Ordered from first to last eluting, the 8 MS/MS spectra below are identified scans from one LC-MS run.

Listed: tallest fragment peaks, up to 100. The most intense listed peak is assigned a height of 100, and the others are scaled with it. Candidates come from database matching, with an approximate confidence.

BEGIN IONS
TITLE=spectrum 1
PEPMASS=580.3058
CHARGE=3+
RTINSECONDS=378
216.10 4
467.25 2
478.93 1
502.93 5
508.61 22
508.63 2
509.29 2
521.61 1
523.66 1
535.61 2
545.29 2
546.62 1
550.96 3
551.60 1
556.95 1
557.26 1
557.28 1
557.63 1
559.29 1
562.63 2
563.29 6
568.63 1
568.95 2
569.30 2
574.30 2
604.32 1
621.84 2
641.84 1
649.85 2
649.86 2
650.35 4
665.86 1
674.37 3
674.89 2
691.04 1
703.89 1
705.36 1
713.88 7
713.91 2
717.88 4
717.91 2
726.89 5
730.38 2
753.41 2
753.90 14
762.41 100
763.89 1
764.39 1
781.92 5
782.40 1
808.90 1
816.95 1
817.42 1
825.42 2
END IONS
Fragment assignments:
b2: 216.10
y14 3+: 508.61
b9 2+: 509.29
p-H2O 3+: 574.30
b11-H2O 2+: 621.84
y12 2+: 649.85
y13-NH3 2+: 705.36
y13 2+: 713.88
y14-H2O 2+: 753.41
y14-NH3 2+: 753.90
y14 2+: 762.41
b14 2+: 781.92
y8-H2O: 817.42
b15 2+: 825.42
Potential peptides:
1) SQPQGHRLLRSTSNSA	fairly confident, 90%
Mass error: +4.9 ppm

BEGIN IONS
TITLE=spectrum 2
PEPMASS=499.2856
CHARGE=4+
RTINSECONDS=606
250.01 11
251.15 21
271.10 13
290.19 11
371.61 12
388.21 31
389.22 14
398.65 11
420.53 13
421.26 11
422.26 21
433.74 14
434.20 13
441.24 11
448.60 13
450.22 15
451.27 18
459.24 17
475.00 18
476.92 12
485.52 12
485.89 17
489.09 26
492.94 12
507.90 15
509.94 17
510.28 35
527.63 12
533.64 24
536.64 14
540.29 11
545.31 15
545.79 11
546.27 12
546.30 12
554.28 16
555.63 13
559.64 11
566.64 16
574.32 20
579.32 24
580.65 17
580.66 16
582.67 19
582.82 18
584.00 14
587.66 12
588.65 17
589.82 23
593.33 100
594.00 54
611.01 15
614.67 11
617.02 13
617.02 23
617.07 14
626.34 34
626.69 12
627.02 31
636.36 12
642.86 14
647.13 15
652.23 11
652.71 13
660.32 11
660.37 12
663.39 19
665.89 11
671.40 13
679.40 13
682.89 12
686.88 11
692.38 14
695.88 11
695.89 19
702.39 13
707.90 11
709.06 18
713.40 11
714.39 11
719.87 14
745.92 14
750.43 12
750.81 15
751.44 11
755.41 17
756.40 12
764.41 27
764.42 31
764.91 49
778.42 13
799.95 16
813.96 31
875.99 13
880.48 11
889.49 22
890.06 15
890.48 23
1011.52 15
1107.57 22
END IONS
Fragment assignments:
b2: 251.15
b3: 388.21
b4: 459.24
y12 2+: 545.31
b11 2+: 574.32
b18 3+: 593.33
b19 3+: 626.34
b6: 671.40
b18-H2O 2+: 880.48
b18 2+: 889.49
Potential peptides:
1) LHHAVIPHGKGGRSSVSGVV	fairly confident, 90%
Mass error: +8.2 ppm

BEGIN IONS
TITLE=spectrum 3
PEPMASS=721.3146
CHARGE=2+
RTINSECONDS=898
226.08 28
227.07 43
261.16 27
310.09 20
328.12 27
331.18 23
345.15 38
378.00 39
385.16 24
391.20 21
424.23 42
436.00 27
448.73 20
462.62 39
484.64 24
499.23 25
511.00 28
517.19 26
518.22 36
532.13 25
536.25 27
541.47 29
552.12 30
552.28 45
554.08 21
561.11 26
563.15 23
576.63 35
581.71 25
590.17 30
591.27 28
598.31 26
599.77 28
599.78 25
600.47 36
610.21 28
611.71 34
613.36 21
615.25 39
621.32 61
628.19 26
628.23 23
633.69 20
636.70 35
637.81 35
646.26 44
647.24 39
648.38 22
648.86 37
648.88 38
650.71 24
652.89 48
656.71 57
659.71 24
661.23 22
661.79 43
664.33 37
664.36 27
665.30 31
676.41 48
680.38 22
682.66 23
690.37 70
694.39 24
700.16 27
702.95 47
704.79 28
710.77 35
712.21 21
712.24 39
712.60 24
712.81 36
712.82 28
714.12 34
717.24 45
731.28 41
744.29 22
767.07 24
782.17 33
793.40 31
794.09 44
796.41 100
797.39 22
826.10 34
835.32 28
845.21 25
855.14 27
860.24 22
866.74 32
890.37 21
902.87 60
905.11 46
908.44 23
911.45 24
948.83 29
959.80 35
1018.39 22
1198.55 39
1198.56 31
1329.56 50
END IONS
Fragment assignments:
b2-H2O: 226.08
b2-NH3: 227.07
y2: 261.16
b3-NH3: 328.12
b3: 345.15
y3: 424.23
b5: 517.19
y4: 552.28
y10-NH3 2+: 591.27
y10 2+: 599.77
b6-H2O: 628.23
p-NH3 2+: 712.81
y6: 796.41
b8: 890.37
y7-NH3: 908.44
y10: 1198.55
Potential peptides:
1) NETGDEPFQYKN	confident, 99%
Mass error: -0.8 ppm

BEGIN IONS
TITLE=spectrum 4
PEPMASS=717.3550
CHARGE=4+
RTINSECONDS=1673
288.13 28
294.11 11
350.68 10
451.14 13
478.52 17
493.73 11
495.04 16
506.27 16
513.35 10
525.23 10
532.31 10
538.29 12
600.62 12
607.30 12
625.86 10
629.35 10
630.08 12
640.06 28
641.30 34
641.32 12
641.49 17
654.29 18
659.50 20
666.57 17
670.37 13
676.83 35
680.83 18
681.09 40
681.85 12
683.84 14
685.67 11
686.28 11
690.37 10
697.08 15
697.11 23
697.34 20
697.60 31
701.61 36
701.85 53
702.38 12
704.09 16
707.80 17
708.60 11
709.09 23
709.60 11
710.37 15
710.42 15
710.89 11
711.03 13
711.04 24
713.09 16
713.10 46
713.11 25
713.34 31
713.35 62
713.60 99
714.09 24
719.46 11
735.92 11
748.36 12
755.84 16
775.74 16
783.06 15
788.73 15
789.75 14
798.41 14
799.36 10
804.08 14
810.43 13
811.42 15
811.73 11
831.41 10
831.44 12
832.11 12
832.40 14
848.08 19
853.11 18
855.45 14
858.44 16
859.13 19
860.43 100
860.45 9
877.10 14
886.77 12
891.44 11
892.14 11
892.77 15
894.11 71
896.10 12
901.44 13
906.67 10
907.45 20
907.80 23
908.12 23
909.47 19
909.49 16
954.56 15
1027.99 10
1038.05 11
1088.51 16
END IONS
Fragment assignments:
b2: 288.13
y2: 294.11
y7 2+: 525.23
y16 3+: 685.67
y11-NH3 2+: 707.80
p-NH3 4+: 713.10
p-NH3 4+ iso1: 713.34
p-NH3 4+ iso1: 713.35
p-NH3 4+ iso2: 713.60
b20 3+: 804.08
y20 3+: 831.41
b21 3+: 858.44
y21 3+: 860.43
y22 3+: 894.11
b22 3+: 907.45
b16 2+: 909.49
y16 2+: 1027.99
Potential peptides:
1) WTSPQVIKETHKPLGDWRYSYM[Oxidation]Q	fairly confident, 90%
Mass error: +0.0 ppm

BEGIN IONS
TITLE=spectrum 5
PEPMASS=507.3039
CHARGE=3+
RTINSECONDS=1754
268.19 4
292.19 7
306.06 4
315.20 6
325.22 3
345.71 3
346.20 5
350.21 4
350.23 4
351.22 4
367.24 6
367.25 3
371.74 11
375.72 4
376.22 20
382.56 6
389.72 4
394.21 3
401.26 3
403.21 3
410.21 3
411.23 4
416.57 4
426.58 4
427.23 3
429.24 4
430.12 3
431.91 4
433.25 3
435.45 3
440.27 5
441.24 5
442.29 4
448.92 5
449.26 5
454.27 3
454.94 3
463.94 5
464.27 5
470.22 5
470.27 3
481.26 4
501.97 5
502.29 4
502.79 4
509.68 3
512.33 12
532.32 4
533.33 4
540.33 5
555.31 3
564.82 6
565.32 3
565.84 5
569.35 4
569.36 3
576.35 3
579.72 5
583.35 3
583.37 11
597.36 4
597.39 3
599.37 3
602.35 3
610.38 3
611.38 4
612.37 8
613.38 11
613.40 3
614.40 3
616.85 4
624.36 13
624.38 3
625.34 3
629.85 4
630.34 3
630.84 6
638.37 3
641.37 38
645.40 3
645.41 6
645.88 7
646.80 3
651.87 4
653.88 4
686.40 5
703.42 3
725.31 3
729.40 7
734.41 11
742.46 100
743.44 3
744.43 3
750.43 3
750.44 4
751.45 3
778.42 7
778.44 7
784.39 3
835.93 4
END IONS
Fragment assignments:
int PIR: 367.24
y6 2+: 371.74
y3: 376.22
b7 2+: 389.72
b4-NH3: 410.21
b8-H2O 2+: 429.24
y7 2+: 440.27
a5: 512.33
y4: 532.32
b5: 540.33
a6: 613.38
b11-NH3 2+: 629.85
b11 2+: 638.37
b6: 641.37
y5: 645.41
y11 2+: 653.88
y12 2+: 703.42
y6: 742.46
a7: 750.44
b7: 778.44
Potential peptides:
1) NVRGLTHPIRMLL	confident, 99%
Mass error: +5.4 ppm

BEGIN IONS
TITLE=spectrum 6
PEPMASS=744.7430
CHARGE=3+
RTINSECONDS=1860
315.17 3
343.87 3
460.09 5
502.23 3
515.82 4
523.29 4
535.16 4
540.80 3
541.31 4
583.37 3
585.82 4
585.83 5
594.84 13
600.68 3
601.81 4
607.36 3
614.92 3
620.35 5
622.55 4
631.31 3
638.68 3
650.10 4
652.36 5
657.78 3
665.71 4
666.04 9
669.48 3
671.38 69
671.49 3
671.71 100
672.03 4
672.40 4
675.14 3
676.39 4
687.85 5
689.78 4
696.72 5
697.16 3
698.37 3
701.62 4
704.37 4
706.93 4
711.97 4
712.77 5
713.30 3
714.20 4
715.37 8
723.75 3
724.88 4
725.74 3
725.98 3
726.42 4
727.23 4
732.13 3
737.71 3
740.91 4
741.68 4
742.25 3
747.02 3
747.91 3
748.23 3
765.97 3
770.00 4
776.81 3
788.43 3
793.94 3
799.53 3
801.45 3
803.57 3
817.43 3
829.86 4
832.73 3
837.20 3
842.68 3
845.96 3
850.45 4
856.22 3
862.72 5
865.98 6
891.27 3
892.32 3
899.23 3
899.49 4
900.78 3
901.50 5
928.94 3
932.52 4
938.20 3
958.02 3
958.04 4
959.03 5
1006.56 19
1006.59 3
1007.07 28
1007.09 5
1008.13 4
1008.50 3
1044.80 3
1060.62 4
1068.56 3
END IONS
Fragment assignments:
y10-H2O 2+: 585.83
y10 2+: 594.84
b6: 631.31
y11 2+: 652.36
y18 3+: 671.38
y18 3+ iso1: 671.71
y19 3+: 725.74
y14 2+: 801.45
y15 2+: 865.98
y16 2+: 901.50
y8: 932.52
y17 2+: 958.04
y18 2+: 1006.56
y18 2+ iso1: 1007.07
y9: 1060.62
Potential peptides:
1) GYPLAEGKLDQKTANSLLWK	fairly confident, 90%
Mass error: +5.4 ppm

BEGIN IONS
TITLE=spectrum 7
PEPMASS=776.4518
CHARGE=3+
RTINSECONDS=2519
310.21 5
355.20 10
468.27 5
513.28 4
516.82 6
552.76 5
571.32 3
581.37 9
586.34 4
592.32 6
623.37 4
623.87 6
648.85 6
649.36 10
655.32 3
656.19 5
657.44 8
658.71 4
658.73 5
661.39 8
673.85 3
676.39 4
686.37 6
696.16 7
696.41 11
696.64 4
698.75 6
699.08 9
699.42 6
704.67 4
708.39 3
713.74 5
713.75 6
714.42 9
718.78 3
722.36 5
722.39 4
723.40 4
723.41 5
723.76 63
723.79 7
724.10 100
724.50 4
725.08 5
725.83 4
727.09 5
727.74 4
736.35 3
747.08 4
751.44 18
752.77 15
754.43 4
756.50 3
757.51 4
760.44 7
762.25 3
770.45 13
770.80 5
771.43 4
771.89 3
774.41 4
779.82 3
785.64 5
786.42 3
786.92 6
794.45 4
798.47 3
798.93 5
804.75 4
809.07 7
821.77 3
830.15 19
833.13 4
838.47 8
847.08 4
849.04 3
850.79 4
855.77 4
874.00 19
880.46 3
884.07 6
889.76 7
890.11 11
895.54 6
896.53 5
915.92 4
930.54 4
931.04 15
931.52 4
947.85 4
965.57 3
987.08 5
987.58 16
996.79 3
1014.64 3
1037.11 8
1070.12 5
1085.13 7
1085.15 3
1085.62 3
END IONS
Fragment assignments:
b4: 355.20
b5: 468.27
b6: 581.37
b11 2+: 592.32
b12 2+: 648.85
y6: 657.44
b13 2+: 722.39
y19 3+: 723.76
y19 3+ iso1: 724.10
y20 3+: 752.77
y7: 756.50
p-H2O 3+: 770.45
b14 2+: 786.42
b14 2+ iso1: 786.92
y14 2+: 838.47
y15 2+: 874.00
y16 2+: 930.54
y17 2+: 987.08
b19 2+: 1070.12
y19 2+: 1085.13
Potential peptides:
1) ASPVLLAHHEQLFQVARKLLG	confident, 99%
Mass error: +2.7 ppm

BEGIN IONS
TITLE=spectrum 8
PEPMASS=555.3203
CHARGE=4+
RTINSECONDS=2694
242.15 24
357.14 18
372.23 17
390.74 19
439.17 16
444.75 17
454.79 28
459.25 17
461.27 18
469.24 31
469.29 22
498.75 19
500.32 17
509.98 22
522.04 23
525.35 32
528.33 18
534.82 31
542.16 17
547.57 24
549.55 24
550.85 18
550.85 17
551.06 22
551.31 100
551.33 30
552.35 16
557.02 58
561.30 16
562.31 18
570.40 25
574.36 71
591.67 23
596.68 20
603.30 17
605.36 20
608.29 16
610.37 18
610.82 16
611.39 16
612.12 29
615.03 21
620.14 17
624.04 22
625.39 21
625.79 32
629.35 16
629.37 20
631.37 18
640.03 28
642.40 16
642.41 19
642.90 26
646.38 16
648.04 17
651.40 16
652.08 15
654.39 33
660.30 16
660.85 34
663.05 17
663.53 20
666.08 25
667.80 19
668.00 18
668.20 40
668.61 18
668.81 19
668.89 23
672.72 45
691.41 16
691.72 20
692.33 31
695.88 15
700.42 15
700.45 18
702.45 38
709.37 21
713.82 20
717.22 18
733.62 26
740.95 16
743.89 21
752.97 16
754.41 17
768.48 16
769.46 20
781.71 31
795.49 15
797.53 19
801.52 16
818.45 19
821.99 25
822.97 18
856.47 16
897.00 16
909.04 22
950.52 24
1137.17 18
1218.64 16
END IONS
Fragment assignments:
y5-NH3: 500.32
p-NH3 4+: 551.06
y6: 574.36
y13 2+: 642.41
y13 2+ iso1: 642.90
y14-NH3 2+: 691.41
b6: 692.33
y7: 702.45
b13 2+: 709.37
y8: 801.52
b15 2+: 822.97
b11: 1218.64
Potential peptides:
1) KMFGIDKDAIVQAVKGLVTKG	fairly confident, 90%
Mass error: -1.5 ppm

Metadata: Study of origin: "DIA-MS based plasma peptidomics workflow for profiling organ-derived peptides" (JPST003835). The sample derives from Mus musculus. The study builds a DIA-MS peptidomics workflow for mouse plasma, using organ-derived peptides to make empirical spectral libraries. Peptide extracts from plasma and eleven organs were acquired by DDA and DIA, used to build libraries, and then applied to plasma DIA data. Recorded for this sample: material: liver; extract: endogenous peptide extract. No digest: the peptides were measured without adding a protease. The instrument was timsTOF HT.